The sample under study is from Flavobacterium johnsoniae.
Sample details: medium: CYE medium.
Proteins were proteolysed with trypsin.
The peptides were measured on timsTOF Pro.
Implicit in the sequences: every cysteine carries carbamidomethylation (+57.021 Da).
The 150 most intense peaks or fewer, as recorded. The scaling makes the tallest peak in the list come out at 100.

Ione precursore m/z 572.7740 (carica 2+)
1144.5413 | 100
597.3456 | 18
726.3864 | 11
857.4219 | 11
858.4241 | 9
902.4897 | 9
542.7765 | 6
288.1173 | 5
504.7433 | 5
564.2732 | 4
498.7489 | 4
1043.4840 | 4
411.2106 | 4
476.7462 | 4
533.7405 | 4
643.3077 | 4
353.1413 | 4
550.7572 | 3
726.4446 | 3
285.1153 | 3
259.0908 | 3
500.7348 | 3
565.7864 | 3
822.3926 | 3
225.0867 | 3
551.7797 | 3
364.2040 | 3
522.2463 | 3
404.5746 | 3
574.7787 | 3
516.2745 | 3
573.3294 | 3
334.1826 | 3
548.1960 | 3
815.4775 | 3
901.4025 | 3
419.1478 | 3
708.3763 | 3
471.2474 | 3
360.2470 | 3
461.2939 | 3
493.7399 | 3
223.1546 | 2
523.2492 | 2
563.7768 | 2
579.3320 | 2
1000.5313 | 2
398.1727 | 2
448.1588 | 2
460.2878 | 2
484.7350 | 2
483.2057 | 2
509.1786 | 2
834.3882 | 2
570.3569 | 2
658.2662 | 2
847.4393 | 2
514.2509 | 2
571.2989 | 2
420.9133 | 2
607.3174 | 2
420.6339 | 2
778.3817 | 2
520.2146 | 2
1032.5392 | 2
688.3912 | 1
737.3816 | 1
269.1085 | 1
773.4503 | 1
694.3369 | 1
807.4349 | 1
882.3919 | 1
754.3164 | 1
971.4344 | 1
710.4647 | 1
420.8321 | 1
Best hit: TGEMEHTLAR 99%
Formula: C46H77N15O17S | Calculated monoisotopic mass: 1143.5343 Da | Intensity explained: 53% | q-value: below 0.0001 | Neutral mass: 1143.533 Da
What each peak is: y4 = 460.2878; y5 = 597.3456; y6 = 726.3864; y7 = 857.4219; y8^2 = 493.7399; y9 = 1043.4840; y9^2 = 522.2463; b3 = 288.1173; b5 = 548.1960; y5-H2O = 579.3320; y6-H2O = 708.3763; y8-H2O^2 = 484.7350; precursor-H2O^2 = 563.7768; precursor = 1144.5413; y7 13C = 858.4241